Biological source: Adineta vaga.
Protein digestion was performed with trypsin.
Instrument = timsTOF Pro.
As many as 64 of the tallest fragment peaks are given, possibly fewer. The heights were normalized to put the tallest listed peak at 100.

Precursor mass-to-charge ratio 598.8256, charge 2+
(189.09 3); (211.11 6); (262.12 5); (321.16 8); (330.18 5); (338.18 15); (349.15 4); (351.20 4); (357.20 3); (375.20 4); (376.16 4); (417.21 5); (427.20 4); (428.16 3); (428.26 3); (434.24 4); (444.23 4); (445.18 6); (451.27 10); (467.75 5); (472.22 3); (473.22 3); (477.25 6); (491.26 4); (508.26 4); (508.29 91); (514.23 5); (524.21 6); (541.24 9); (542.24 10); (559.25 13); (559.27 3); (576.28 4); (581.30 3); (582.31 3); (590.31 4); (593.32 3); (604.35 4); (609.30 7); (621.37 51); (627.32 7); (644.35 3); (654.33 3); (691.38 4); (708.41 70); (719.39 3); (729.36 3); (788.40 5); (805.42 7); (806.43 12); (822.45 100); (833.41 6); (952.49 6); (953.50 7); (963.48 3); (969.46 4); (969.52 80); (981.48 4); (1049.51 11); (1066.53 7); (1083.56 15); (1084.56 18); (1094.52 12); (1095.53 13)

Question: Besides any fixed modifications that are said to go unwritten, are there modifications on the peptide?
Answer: None.

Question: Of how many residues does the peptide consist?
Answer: Number of residues: 10.

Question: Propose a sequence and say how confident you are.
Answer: LNFNSIGLYR
Posterior probability: 0.99

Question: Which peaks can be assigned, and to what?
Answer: 211.11 b2-17, 262.12 internal NF, 321.16 y2-17, 338.18 y2, 357.20 b3-18, 375.20 b3, 376.16 internal NFN, 434.24 y3-17, 451.27 y3, 472.22 b4-17, 491.26 y4-17, 508.29 y4, 559.25 b5-17, 576.28 b5, 590.31 parent-17^2, 604.35 y5-17, 621.37 y5, 691.38 y6-17, 708.41 y6, 729.36 b7-17, 805.42 y7-17, 822.45 y7, 952.49 y8-17, 953.50 y8-17 isotope, 969.52 y8, 1066.53 y9-17, 1083.56 y9, 1084.56 y9 isotope

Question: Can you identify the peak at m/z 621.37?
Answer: Peak at m/z 621.37, assigned y5: the last 5 residues (IGLYR), charge 1+.

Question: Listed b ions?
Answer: b3 and b5.